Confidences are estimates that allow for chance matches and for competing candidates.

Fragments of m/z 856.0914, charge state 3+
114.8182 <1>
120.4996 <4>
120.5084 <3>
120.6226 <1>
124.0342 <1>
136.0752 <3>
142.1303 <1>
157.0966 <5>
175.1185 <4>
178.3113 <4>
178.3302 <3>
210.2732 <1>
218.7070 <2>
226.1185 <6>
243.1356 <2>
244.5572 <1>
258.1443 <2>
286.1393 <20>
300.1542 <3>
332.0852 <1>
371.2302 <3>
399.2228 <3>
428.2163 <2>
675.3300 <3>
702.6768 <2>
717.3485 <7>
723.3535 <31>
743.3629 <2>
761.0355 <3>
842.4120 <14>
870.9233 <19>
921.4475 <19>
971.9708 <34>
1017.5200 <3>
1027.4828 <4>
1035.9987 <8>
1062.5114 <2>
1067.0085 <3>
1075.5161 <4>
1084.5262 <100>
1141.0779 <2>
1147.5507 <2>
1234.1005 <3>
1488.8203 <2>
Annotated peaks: b2 157.10, y1 175.12, int. PQ 226.12, int. EL 243.14, a3 258.14, b3 286.14, int. GEL 300.15, a4 371.23, b4 399.22, int. PQTT 428.22, y5 675.33, y12²⁺ 743.36, y14²⁺ 842.41, y15²⁺ 870.92, y16²⁺ 921.45, y17²⁺ 971.97, y18-NH3²⁺ 1027.48, y18²⁺ 1036.00, b20-NH3²⁺ 1067.01, y19²⁺ 1084.53, y20²⁺ 1141.08, y22²⁺ 1234.10
Peptide: VGELPQTTGPTPAEIERDEEIER, probability 0.99
Error: -1.4 ppm
Explained intensity: 76%
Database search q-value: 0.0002
Protein match: Snf7-domain containing protein (FGENESH: predicted gene_3.276, A0A0K3C8C2)
Precursor neutral mass: 2565.252 Da
Order taken from the database: P10-T11, P12-D18, E19-E22

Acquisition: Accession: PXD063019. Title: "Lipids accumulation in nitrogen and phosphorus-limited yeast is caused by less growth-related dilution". Organisms in this study: Yarrowia lipolytica and Rhodotorula toruloides. Sample conditions: strain: IFO0880; material: cells; method: label-free data-dependent acquisition, Orbitrap Fusion Lumos. The digest was prepared with trypsin. Fragment ions were generated by HCD.